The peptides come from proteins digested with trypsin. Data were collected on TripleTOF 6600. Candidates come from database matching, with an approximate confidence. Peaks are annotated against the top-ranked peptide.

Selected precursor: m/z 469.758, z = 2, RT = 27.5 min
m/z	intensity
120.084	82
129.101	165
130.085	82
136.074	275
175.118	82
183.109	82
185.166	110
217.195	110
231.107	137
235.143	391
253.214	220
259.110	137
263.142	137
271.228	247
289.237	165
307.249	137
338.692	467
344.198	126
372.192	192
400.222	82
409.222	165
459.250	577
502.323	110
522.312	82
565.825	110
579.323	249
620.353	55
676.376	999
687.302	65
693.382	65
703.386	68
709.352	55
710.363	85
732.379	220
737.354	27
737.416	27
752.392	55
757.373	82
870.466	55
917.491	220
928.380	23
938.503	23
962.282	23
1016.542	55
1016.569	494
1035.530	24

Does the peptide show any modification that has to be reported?
The answer is no.

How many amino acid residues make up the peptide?
It contains 8 residues.

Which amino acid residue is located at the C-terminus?
Arginine, written R.

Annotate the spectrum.
175.118 → y1
409.222 → y3
522.312 → y4
579.323 → y5
676.376 → y6
338.692 → y6++
263.142 → b2
235.143 → a2
938.503 → prec
136.074 → Imm-Y

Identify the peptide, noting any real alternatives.
- YVPGISFR [confident, 98%]

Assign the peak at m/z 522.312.
m/z 522.312 corresponds to y4, i.e. the last 4 residues (ISFR), charge 1+.